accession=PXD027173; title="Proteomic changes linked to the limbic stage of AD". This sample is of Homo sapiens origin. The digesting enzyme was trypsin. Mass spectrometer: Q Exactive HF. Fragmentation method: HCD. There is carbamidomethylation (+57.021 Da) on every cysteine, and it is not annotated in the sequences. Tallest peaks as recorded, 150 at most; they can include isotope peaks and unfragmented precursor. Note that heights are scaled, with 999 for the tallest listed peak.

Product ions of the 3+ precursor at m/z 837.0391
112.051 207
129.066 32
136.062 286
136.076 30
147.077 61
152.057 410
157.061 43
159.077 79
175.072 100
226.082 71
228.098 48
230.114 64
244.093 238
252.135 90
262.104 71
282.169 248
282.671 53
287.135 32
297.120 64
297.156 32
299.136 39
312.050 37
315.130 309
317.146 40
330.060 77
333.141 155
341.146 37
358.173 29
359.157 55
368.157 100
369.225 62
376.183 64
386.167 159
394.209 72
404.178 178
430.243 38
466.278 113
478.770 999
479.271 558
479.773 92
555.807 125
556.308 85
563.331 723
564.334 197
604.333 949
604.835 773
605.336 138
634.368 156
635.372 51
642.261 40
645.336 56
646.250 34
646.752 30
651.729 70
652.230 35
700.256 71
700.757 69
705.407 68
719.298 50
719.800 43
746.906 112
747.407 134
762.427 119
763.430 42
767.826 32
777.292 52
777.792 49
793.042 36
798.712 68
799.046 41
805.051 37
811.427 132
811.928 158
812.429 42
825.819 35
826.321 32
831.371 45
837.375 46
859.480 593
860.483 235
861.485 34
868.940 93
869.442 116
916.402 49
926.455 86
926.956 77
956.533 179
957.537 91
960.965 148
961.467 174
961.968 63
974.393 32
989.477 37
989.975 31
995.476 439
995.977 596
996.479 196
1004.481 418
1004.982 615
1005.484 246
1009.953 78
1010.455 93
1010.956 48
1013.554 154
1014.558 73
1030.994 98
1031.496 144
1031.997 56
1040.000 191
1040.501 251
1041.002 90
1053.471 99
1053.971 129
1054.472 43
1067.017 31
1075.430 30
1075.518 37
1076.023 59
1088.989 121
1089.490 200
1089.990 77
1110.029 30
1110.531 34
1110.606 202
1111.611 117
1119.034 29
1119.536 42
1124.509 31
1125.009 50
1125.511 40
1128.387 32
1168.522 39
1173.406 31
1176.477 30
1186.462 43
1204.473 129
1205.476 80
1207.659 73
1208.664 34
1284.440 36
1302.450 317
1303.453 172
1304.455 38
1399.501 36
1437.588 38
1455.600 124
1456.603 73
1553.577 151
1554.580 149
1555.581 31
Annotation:
m/z 369.225: y3
m/z 466.278: y4
m/z 563.331: y5
m/z 282.169: y5²⁺
m/z 634.368: y6
m/z 705.407: y7
m/z 762.427: y8
m/z 859.480: y9
m/z 430.243: y9²⁺
m/z 956.533: y10
m/z 478.770: y10²⁺
m/z 1013.554: y11
m/z 1110.606: y12
m/z 555.807: y12²⁺
m/z 1207.659: y13
m/z 604.333: y13²⁺
m/z 746.906: y15²⁺
m/z 811.427: y16²⁺
m/z 868.940: y17²⁺
m/z 926.455: y18²⁺
m/z 1009.953: y19²⁺
m/z 1053.471: y20²⁺
m/z 1088.989: y21²⁺
m/z 1124.509: y22²⁺
m/z 175.072: b2
m/z 262.104: b3
m/z 333.141: b4
m/z 404.178: b5
m/z 1173.406: b11
m/z 1302.450: b12
m/z 651.729: b12²⁺
m/z 1399.501: b13
m/z 700.256: b13²⁺
m/z 1553.577: b15
m/z 777.292: b15²⁺
m/z 825.819: b16²⁺
m/z 960.965: y19-H3PO4²⁺
m/z 1004.481: y20-H3PO4²⁺
m/z 1040.000: y21-H3PO4²⁺
m/z 1075.518: y22-H3PO4²⁺
m/z 1119.034: y23-H3PO4²⁺
m/z 157.061: b2-H2O
m/z 244.093: b3-H2O
m/z 315.130: b4-H2O
m/z 386.167: b5-H2O
m/z 1075.430: b11-H3PO4
m/z 1204.473: b12-H3PO4
m/z 1284.440: b12-H2O
m/z 1455.600: b15-H3PO4
m/z 147.077: a2
m/z 376.183: a5
m/z 129.066: int. GA
m/z 159.077: int. SA
m/z 230.114: int. SAA
m/z 252.135: int. PPG
m/z 297.156: int. PGAA
m/z 317.146: int. SSAA
m/z 394.209: int. PPGAA
m/z 282.671: y5²⁺ isotope
m/z 479.271: y10²⁺ isotope
m/z 479.773: y10²⁺ 2nd isotope
m/z 556.308: y12²⁺ isotope
m/z 564.334: y5 isotope
m/z 604.835: y13²⁺ isotope
m/z 605.336: y13²⁺ 2nd isotope
m/z 635.372: y6 isotope
m/z 652.230: b12²⁺ isotope
m/z 700.757: b13²⁺ isotope
m/z 747.407: y15²⁺ isotope
m/z 763.430: y8 isotope
m/z 777.792: b15²⁺ isotope
m/z 811.928: y16²⁺ isotope
m/z 812.429: y16²⁺ 2nd isotope
m/z 826.321: b16²⁺ isotope
m/z 860.483: y9 isotope
m/z 861.485: y9 2nd isotope
m/z 869.442: y17²⁺ isotope
m/z 926.956: y18²⁺ isotope
m/z 957.537: y10 isotope
m/z 961.467: y19-H3PO4²⁺ isotope
m/z 961.968: y19-H3PO4²⁺ 2nd isotope
m/z 1004.982: y20-H3PO4²⁺ isotope
m/z 1005.484: y20-H3PO4²⁺ 2nd isotope
m/z 1010.455: y19²⁺ isotope
m/z 1010.956: y19²⁺ 2nd isotope
m/z 1014.558: y11 isotope
m/z 1040.501: y21-H3PO4²⁺ isotope
m/z 1041.002: y21-H3PO4²⁺ 2nd isotope
m/z 1053.971: y20²⁺ isotope
m/z 1054.472: y20²⁺ 2nd isotope
m/z 1076.023: y22-H3PO4²⁺ isotope
m/z 1089.490: y21²⁺ isotope
m/z 1089.990: y21²⁺ 2nd isotope
m/z 1111.611: y12 isotope
m/z 1119.536: y23-H3PO4²⁺ isotope
m/z 1125.009: y22²⁺ isotope
m/z 1125.511: y22²⁺ 2nd isotope
m/z 1205.476: b12-H3PO4 isotope
m/z 1208.664: y13 isotope
m/z 1303.453: b12 isotope
m/z 1304.455: b12 2nd isotope
m/z 1456.603: b15-H3PO4 isotope
m/z 1554.580: b15 isotope
m/z 1555.581: b15 2nd isotope
Ranked matches:
1. SSSAASS(+79.97)DDEREPPGPPGAAPPPPR 0.99
Mods: phosphorylation on S7
Elemental formula: C101H158N31O42P
Theoretical neutral mass: 2508.0918 Da
Precursor error: +1.5 ppm
Backbone bonds with an ion: 21 of 24
Protein's organism: Homo sapiens
Precursor neutral mass: 2508.095 Da